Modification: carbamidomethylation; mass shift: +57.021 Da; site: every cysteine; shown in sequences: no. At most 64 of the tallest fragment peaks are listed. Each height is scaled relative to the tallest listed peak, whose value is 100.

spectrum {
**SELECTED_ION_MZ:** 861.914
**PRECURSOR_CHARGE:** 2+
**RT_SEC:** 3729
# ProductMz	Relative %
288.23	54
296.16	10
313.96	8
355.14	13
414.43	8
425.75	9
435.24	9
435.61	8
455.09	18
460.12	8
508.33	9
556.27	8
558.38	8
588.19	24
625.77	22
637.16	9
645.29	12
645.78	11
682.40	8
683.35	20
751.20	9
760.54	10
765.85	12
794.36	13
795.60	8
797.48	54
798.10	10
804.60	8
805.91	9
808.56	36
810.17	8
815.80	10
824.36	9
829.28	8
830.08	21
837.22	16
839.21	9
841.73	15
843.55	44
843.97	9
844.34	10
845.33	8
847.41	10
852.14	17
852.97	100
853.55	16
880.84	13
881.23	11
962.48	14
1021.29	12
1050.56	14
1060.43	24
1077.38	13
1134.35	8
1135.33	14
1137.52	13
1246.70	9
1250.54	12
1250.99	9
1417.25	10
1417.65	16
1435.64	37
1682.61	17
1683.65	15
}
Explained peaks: 288.23: y2 +LR, 460.12: y4 +GD, 588.19: y5 +Q, 808.56: y7 +YG, 1050.56: y9 +NK, 1137.52: y10 +S, 1250.54: y11 +L, 625.77: y11(2+), 683.35: y12(2+) +D, 797.48: y14(2+) +LD, 1435.64: b13, 455.09: b4-H2O, 1060.43: b9-H2O, 1246.70: b11-NH3, 1417.65: b13-H2O, 558.38: a5, 645.29: y6 or a6, 852.97: p-H2O(2+)
Candidates:
1. ELDDLSNKYGQGDLR (near certain)
Modified residues: none | Monoisotopic mass: 1721.8220 Da | Cleavages seen: 9 of 14 | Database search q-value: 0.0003 | Organism: Prymnesium parvum | Neutral mass: 1721.813 Da | Residues whose order the peaks leave open: L2-D3, N7-K8, Y9-G10, G12-D13, L14-R15

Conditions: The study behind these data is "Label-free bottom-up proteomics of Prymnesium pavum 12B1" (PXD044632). The sample material stems from Prymnesium parvum. Proteins were digested with trypsin. The peptide ions were fragmented by CID; the mass spectrometer was Orbitrap Fusion. The fragment scans are low resolution (about ±0.5 m/z).